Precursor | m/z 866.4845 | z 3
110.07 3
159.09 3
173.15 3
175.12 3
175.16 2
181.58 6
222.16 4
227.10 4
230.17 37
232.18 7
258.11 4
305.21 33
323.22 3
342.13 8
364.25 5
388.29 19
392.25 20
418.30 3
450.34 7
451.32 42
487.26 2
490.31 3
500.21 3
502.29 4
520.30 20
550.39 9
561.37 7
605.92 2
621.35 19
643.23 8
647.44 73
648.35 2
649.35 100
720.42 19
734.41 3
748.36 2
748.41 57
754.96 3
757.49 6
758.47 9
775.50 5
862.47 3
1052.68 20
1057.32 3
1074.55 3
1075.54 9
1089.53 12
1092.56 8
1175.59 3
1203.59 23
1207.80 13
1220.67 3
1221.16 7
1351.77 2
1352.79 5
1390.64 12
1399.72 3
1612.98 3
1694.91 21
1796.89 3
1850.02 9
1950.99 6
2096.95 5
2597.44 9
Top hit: (+304.21)-SQEVPEDWDK(+304.21)QPVK(+304.21), probability 99%
Elemental formula: C98[13C]21H188N22[15N]6O35
Precursor mass error: -0.1 ppm
Backbone bonds with an ion: 10 of 13
From protein: Protein disulfide-isomerase (P4hb, P09103)
Organism: Mus musculus
Measured neutral mass: 2596.432 Da
Residues the ladder does not order: P5-D7, W8-D9
Annotation: 159.09 -> W immonium; 227.10 -> int(PE); 258.11 -> int(QE); 305.21 -> intact tag; 342.13 -> int(PED); 364.25 -> a1; 392.25 -> b1; 451.32 -> y1; 502.29 -> b2-H2O; 520.30 -> b2; 550.39 -> y2; 561.37 -> int(K(+304.21)Q); 621.35 -> a3; 643.23 -> int(PEDWD); 647.44 -> y3; 649.35 -> b3; 720.42 -> a4; 734.41 -> int(WDK(+304.21)); 748.41 -> b4; 754.96 -> y7^2+; 757.49 -> y4-H2O; 758.47 -> y4-NH3; 775.50 -> y4; 862.47 -> int(WDK(+304.21)Q); 1075.54 -> int(PEDWDK(+304.21)); 1089.53 -> b7; 1207.80 -> y5; 1390.64 -> b9; 1850.02 -> y10; 1950.99 -> b11; 2597.44 -> precursor

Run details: Organism(s): Mus musculus. Sample conditions: material: chondrocytes; extract: total protein (unenriched); fraction: 11. Cleavage enzyme: trypsin. The instrument was Orbitrap Fusion Lumos.